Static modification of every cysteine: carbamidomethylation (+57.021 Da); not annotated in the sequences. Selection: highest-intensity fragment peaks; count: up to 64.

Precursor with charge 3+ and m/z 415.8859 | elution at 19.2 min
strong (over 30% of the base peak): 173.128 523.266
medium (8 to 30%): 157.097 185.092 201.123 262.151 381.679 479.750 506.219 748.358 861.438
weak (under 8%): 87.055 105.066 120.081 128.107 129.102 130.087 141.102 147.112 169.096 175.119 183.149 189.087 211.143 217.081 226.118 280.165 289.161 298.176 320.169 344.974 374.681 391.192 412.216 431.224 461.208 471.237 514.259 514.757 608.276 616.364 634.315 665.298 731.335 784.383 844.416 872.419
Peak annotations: 175.12 is y1; 262.15 is y2; 391.19 is y3; 506.22 is y4; 634.32 is y5; 748.36 is y6; 374.68 is y6++; 861.44 is y7; 431.22 is y7++; 479.75 is y8++; 320.17 is y8+++; 523.27 is y9++; 201.12 is b2; 731.34 is y6-NH3; 844.42 is y7-NH3; 471.24 is y8-NH3++; 514.26 is y9-H2O++; 514.76 is y9-NH3++; 173.13 is a2; 157.10 is int SP-CO; 183.15 is int PL-CO; 185.09 is int SP; 189.09 is int ES-CO; 211.14 is int PL; 217.08 is int ES; 280.17 is int ISP-H2O; 298.18 is int ISP; 412.22 is int SPLN; 87.06 is imm. N
Interpretation: SISPLNKDESR (almost certain)
Elemental formula: C51H88N16O20
Calculated mass: 1244.6361 Da
Mass error: -0.2 ppm
Backbone bonds with an ion: 9 of 10
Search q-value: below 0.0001
Protein: Elongation factor 1-beta (A0A7M7G5E6)
Location: 72-82
Precursor neutral mass: 1244.636 Da
Residues the ladder does not order: S1-I2

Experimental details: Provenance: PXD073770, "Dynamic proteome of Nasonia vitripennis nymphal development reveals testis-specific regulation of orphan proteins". Taxon: Nasonia vitripennis. The protein sample was treated with trypsin for digestion. What were the spectra measured on? Q Exactive HF.